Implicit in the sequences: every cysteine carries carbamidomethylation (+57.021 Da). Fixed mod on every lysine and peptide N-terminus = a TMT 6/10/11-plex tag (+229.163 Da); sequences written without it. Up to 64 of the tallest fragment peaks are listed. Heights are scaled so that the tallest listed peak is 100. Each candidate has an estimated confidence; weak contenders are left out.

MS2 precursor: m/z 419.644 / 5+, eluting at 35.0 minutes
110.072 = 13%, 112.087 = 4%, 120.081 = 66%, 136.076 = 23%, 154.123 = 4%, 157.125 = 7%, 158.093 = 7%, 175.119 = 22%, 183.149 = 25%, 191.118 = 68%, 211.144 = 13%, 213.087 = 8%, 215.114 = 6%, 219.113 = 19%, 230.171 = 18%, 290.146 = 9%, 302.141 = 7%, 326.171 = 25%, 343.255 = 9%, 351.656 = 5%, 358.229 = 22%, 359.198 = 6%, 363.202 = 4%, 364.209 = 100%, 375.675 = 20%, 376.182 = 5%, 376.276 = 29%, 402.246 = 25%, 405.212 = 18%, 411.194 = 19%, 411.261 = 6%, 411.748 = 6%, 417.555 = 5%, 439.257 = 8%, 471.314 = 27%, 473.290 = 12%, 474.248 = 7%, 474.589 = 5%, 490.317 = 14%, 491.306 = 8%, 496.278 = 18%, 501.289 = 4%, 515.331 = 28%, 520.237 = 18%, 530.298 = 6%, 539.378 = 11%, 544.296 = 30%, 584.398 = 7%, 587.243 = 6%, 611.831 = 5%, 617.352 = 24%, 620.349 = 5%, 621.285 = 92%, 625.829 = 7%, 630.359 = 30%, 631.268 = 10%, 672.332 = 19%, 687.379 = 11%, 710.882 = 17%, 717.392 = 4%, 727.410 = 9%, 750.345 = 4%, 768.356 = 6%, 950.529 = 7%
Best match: HQVQIDHYLGLANK - 99%
Modified residues: only the fixed ones
Theoretical neutral mass: 2093.1788 Da
Cleavages seen: 7 of 13
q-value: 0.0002
Protein: Reticulon-4 (Rtn4, Q9JK11)
Residues: 1129-1142
Measured neutral mass: 2093.184 Da
Order taken from the database: H1-I5, L9-G10, L11-A12
Interpreted peaks:
110.072 = 13% (H immonium), 112.087 = 4% (none), 120.081 = 66% (none), 136.076 = 23% (Y immonium), 154.123 = 4% (none), 157.125 = 7% (none), 158.093 = 7% (none), 175.119 = 22% (none), 183.149 = 25% (none), 191.118 = 68% (none), 211.144 = 13% (none), 213.087 = 8% (none), 215.114 = 6% (none), 219.113 = 19% (none), 230.171 = 18% (tag ion), 290.146 = 9% (none), 302.141 = 7% (none), 326.171 = 25% (none), 343.255 = 9% (none), 351.656 = 5% (none), 358.229 = 22% (none), 359.198 = 6% (none), 363.202 = 4% (b7+++), 364.209 = 100% (none), 375.675 = 20% (none), 376.182 = 5% (none), 376.276 = 29% (y1+), 402.246 = 25% (none), 405.212 = 18% (none), 411.194 = 19% (none), 411.261 = 6% (none), 411.748 = 6% (none), 417.555 = 5% (b8+++), 439.257 = 8% (none), 471.314 = 27% (none), 473.290 = 12% (y2-NH3+), 474.248 = 7% (none), 474.589 = 5% (none), 490.317 = 14% (y2+), 491.306 = 8% (none), 496.278 = 18% (none), 501.289 = 4% (none), 515.331 = 28% (none), 520.237 = 18% (none), 530.298 = 6% (none), 539.378 = 11% (none), 544.296 = 30% (b7++), 584.398 = 7% (none), 587.243 = 6% (none), 611.831 = 5% (none), 617.352 = 24% (none), 620.349 = 5% (none), 621.285 = 92% (none), 625.829 = 7% (b8++), 630.359 = 30% (y9++), 631.268 = 10% (none), 672.332 = 19% (none), 687.379 = 11% (none), 710.882 = 17% (b10++), 717.392 = 4% (none), 727.410 = 9% (none), 750.345 = 4% (none), 768.356 = 6% (none), 950.529 = 7% (b6+)

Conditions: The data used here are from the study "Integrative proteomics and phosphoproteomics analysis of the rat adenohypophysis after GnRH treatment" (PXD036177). Organism(s): Rattus norvegicus. The sample: material: adenohypophysis; multiplexed conditions: negative control and GnRH (gonadorelin) treated. Cleavage enzyme: trypsin. Acquired on Q Exactive HF with HCD.